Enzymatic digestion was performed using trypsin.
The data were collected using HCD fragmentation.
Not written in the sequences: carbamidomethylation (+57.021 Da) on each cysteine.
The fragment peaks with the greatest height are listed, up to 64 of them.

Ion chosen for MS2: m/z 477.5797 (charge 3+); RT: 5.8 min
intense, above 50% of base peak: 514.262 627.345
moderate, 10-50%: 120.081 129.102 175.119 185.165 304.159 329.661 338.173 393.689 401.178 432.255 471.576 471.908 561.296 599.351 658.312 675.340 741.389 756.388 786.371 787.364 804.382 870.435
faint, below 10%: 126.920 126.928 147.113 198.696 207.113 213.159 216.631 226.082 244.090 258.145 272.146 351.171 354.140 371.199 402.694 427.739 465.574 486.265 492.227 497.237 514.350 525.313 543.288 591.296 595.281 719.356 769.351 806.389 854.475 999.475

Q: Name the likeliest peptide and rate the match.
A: RDELLENEKER, almost certain, 99%

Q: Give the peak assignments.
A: 514.262 b4, 627.345 b5, 675.340 y5, 804.382 y6, 401.178 b3, 756.388 b6, 432.255 y3, 787.364 y6-NH3, 175.119 y1, 338.173 y5++, 471.908 parent-NH3+++, 561.296 y4, 658.312 y5-NH3, 471.576 parent-H2O+++, 393.689 y6-H2O++, 304.159 y2, 599.351 a5, 870.435 b7, 786.371 y6-H2O, 329.661 y5-NH3++, 272.146 y4-H2O++, 486.265 a4, 216.631 y3++, 402.694 y6++, 226.082 internal-EN-H2O, 244.090 internal-EN, 999.475 b8, 258.145 internal-EK, 543.288 y4-H2O, 497.237 b4-NH3

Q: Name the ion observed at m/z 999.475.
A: Peak at m/z 999.475, assigned b8: the first 8 residues (RDELLENE), charge 1+.

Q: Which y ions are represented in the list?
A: y1, y2, y3, y4, y5 and y6.

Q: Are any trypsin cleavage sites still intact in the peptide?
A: No cut occurred after R1 and K9, so the count is 2.